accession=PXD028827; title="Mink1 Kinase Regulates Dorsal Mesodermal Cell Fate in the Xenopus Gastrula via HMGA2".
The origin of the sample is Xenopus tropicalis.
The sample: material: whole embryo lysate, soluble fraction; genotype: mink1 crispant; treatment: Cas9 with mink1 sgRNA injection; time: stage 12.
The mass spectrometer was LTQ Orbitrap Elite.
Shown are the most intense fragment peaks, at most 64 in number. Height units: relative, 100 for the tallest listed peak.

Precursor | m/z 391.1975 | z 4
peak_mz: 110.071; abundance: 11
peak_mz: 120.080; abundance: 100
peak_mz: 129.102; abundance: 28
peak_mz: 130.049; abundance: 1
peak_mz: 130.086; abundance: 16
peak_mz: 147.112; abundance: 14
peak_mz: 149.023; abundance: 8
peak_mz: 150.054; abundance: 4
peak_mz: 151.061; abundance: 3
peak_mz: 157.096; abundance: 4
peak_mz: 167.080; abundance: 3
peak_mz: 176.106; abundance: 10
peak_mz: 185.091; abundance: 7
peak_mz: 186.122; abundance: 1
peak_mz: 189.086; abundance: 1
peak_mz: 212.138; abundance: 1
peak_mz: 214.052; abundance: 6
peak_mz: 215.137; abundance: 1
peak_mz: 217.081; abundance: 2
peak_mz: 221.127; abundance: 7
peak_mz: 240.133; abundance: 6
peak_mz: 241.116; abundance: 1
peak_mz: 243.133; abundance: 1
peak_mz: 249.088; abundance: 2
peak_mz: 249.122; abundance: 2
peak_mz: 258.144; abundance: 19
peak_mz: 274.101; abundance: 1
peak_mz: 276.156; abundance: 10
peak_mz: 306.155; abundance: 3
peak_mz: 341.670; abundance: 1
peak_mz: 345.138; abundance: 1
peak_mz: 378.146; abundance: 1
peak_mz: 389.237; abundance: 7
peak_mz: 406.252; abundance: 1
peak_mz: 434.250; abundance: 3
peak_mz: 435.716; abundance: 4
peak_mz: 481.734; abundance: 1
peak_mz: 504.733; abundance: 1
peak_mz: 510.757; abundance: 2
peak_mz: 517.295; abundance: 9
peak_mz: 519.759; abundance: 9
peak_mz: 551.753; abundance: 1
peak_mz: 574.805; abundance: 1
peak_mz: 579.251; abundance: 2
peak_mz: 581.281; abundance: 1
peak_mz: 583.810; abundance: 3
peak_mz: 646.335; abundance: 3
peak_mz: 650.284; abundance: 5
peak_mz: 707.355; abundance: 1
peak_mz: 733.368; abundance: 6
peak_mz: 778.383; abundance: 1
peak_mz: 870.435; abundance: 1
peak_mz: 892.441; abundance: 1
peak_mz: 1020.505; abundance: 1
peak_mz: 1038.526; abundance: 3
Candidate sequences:
1. FTM(+15.99)KPAHSEGAIEK: near certain, 99%
PTMs: oxidation on M3 | Formula: C68H108N18O22S | Precursor mass error: +0.2 ppm | Share of listed intensity explained: 80% | Cleavages seen: 11 of 13 | Measured neutral mass: 1560.761 Da | Stretches of unproven order: F1-T2, P5-A6
Marked peaks: immonium H at 110.071 | immonium F at 120.080 | y1-H2O at 129.102 | y1-NH3 at 130.086 | y1 at 147.112 | int. SE-CO at 189.086 | int. IE-CO at 215.137 | int. SE at 217.081 | a2 at 221.127 | int. IE at 243.133 | int. TM(+15.99) at 249.088 | b2 at 249.122 | y2-H2O at 258.144 | int. SEG at 274.101 | y2 at 276.156 | int. PAH at 306.155 | int. SEGA at 345.138 | b3-H2O at 378.146 | y3 at 389.237 | int. KPAH at 434.250 | y8(2+) at 435.716 | y10-H2O(2+) at 510.757 | y5 at 517.295 | y10(2+) at 519.759 | b10(2+) at 551.753 | y11-H2O(2+) at 574.805 | int. PAHSEG at 579.251 | y11(2+) at 583.810 | y6 at 646.335 | y7 at 733.368 | y8 at 870.435 | y10-H2O at 1020.505 | y10 at 1038.526